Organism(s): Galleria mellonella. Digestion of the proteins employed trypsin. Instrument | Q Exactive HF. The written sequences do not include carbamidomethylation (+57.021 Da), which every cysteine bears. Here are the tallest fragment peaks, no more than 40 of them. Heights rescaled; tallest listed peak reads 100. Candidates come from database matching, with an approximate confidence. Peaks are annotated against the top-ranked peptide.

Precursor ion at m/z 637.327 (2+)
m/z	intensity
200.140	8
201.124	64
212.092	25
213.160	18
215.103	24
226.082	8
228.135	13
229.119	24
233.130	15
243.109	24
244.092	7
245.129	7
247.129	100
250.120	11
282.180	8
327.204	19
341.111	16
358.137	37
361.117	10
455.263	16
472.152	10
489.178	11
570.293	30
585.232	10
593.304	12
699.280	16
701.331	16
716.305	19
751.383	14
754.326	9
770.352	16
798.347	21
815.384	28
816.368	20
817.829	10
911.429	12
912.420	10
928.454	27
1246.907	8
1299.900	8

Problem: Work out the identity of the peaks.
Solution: y2 +DL (247.129), b2 +VI (213.160), b3 +N (327.204), b4 +Q (455.263), b5 +D (570.293), b6 +M (701.331), b8 +NL (928.454), y2-18 (229.119), b7-17 (798.347), b8-17 (911.429), IN-28 internal (200.140), VD internal (215.103), IN internal (228.135), NQ internal (243.109), QD internal (244.092), NQD internal (358.137), DMN internal (361.117), NQDM internal (489.178)

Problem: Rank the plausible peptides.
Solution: VINQDMNLVDL
Reliability: 0.99